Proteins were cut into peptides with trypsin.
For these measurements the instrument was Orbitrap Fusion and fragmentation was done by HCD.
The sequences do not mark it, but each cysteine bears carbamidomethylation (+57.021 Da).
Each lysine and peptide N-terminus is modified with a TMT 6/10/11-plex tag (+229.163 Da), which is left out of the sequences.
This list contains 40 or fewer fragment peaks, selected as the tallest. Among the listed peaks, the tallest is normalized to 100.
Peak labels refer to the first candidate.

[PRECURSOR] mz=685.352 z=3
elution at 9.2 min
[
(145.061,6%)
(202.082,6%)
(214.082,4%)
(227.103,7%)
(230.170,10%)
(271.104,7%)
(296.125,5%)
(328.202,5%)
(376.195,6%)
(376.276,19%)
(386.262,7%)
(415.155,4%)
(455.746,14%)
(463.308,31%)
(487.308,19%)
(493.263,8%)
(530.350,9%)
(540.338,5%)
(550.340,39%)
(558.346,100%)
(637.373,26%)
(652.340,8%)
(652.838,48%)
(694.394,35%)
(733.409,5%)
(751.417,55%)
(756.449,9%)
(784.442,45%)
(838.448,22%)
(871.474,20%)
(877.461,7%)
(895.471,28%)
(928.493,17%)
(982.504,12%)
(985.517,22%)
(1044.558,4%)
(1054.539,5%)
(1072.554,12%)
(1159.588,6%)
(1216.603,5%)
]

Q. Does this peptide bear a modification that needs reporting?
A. No modification to report.

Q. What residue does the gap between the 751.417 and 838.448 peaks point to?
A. It works out to 87.031, which fits serine (S) (residue mass 87.032).

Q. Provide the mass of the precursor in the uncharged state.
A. 2053.034 Da, found by subtracting 1.00728 from the m/z and multiplying the difference by 3.

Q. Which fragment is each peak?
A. 376.276 is y1+ +K, 463.308 is y2+ +S, 550.340 is y3+ +S, 637.373 is y4+ +S, 694.394 is y5+ +G, 751.417 is y6+ +G, 838.448 is y7+ +S, 895.471 is y8+ +G, 982.504 is y9+ +S, 386.262 is b2+ +GV, 487.308 is b3+ +T, 558.346 is b4+ +A, 784.442 is b6+ +PE, 871.474 is b7+ +S, 928.493 is b8+ +G, 985.517 is b9+ +G, 1072.554 is b10+ +S, 1159.588 is b11+ +S, 1216.603 is b12+ +G, 733.409 is y6-H2O+, 877.461 is y8-H2O+, 540.338 is b4-H2O+, 1054.539 is b10-H2O+, 530.350 is a4+, 756.449 is a6+, 1044.558 is a10+, 145.061 is SG internal, 202.082 is SGG internal, 227.103 is PE internal, 230.170 is tag ion

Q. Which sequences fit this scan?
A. GVTAPESGGSSGSGGSSSK (very high)

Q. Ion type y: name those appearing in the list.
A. y1, y2, y3, y4, y5, y6, y7, y8 and y9.

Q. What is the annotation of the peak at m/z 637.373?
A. The identity of the m/z 637.373 peak is y4+: the last 4 residues (SSSK), charge 1+.

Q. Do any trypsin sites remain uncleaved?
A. Missed sites: 0.

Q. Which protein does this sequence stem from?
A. Alpha-2-macroglobulin domain-containing protein (CHLRE_16g677205v5, A0A2K3CVV5), residues 1471 to 1489.